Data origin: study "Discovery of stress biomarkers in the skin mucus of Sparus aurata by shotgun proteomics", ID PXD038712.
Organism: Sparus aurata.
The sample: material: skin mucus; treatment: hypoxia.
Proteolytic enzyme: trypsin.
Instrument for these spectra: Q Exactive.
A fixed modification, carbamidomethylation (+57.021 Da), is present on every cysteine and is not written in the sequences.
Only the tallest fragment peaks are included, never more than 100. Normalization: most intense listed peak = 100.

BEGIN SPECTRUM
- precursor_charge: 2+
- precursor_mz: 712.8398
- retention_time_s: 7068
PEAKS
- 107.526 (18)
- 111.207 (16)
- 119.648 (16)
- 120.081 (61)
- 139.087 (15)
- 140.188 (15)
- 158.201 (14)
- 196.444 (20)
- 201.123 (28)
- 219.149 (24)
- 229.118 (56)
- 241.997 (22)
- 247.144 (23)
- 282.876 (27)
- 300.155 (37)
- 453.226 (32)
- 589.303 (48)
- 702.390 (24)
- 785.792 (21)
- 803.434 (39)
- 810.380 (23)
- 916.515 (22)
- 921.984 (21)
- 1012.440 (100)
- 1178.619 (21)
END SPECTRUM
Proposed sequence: LDALSDEIDFMR [90%]
Modified residues: none; Elemental formula: C61H97N15O22S; Monoisotopic mass: 1423.6653 Da; Backbone bonds with an ion: 5 of 11; From protein: Keratin, type II cytoskeletal 8-like (LOC115583920, A0A671XHD7); Taxon: Sparus aurata; Neutral mass: 1423.665 Da; Order taken from the database: L1-D2, S5-D6, E7-D9, F10-R12
Interpreted peaks: {"453.226": "y3", "810.380": "y6", "1012.440": "y8", "229.118": "b2", "300.155": "b3", "201.123": "a2", "120.081": "imm. F"}